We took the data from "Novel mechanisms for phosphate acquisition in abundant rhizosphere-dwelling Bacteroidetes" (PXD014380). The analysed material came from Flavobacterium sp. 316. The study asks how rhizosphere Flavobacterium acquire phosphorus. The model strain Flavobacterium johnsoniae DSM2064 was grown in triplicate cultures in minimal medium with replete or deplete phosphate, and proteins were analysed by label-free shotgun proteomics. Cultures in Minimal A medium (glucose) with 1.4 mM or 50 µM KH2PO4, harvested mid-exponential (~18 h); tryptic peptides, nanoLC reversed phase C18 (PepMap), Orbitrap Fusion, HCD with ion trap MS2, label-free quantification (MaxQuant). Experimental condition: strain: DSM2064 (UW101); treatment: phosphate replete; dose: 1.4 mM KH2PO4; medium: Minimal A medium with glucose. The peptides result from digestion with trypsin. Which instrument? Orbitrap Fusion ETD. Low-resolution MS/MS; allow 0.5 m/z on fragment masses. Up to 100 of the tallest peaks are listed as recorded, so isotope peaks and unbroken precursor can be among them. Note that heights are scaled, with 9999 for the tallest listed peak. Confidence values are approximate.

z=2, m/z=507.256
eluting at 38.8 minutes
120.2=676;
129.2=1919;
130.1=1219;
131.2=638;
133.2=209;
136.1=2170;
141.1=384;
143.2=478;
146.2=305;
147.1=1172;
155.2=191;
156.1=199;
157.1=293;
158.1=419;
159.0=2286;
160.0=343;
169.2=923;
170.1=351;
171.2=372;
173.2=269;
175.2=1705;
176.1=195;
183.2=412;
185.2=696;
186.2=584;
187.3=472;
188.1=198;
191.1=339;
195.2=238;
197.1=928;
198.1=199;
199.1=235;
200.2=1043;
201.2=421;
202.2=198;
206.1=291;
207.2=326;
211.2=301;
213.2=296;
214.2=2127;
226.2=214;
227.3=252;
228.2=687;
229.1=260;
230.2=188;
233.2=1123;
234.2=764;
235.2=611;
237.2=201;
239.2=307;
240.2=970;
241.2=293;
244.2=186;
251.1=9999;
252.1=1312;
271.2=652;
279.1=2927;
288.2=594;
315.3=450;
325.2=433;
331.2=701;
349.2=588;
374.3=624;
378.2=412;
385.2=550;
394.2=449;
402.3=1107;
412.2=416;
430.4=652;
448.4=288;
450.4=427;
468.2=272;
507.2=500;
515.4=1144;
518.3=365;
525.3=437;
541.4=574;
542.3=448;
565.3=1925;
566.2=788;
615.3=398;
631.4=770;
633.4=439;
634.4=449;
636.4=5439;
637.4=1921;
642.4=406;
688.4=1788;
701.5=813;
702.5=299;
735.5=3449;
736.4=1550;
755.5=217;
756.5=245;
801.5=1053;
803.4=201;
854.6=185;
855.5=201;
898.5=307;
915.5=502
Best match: DYVAYNLR (very high, 99%)
Modified residues: none
Formula: C46H68N12O14
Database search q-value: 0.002
From protein: Tetratricopeptide repeat protein (NU08_3291, A0A444VVU1)
Protein positions: 112-119
Measured neutral mass: 1012.497 Da
Matched peaks: 175.2 -> y1 | 288.2 -> y2 | 402.3 -> y3 | 565.3 -> y4 | 636.4 -> y5 | 735.5 -> y6 | 898.5 -> y7 | 279.1 -> b2 | 378.2 -> b3 | 157.1 -> y1-H2O | 158.1 -> y1-NH3 | 271.2 -> y2-NH3 | 385.2 -> y3-NH3 | 251.1 -> a2 | 136.1 -> immonium Y | 566.2 -> y4 isotope | 637.4 -> y5 isotope | 736.4 -> y6 isotope